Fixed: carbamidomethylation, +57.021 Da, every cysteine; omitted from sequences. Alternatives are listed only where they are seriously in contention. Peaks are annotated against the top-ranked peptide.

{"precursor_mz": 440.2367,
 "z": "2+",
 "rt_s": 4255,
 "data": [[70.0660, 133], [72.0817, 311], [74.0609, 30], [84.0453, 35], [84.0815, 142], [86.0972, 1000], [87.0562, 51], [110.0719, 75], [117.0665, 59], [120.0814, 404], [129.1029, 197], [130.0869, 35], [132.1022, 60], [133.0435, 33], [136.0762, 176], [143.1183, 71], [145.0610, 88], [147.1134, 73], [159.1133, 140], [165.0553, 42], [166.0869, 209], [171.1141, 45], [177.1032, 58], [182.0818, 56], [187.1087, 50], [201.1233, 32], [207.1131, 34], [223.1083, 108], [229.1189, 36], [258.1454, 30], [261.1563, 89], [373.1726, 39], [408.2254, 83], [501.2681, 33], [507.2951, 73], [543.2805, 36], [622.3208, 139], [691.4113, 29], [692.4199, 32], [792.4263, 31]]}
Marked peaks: 147.1134 y1; 261.1563 y2; 408.2254 y3; 507.2951 y4; 622.3208 y5; 792.4263 y7; 145.0610 b2; 258.1454 b3; 373.1726 b4; 129.1029 y1-H2O; 130.0869 y1-NH3; 117.0665 a2; 143.1183 GL-CO internal; 171.1141 GL internal; 201.1233 LD-CO internal; 229.1189 LD internal; 72.0817 immonium V; 84.0815 immonium K-NH3; 86.0972 immonium L/I; 87.0562 immonium N; 120.0814 immonium F
Possible identities:
  SGLDVFNK - 0.99
Mods: none | Molecular formula: C39H62N10O13 | Theoretical neutral mass: 878.4498 Da | Precursor error: +10.3 ppm | Explained intensity: 69% | Source protein: Tudor domain-containing protein (NEMVEDRAFT_v1g246510, A7SP53) | Residues: 2211-2218 | Species: Nematostella vectensis | Precursor neutral mass: 878.459 Da | Order taken from the database: none

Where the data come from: Origin (species): Nematostella vectensis. The study asks how abiotic stress affects venom (toxin) production in the sea anemone Nematostella vectensis from populations along a latitudinal cline. For proteomics, female polyps from a Massachusetts and a North Carolina population were exposed to a combined stress (heat, salinity, UV) or kept at control conditions, and their proteomes were compared by label-free quantification, with control and stress samples run in pairs and technical triplicates. Experimental condition: material: whole polyps (3 females pooled); strain: North Carolina population; treatment: control (20 °C, normal conditions). Proteolytic enzyme: trypsin. For these measurements the instrument was Q Exactive and fragmentation was done by HCD.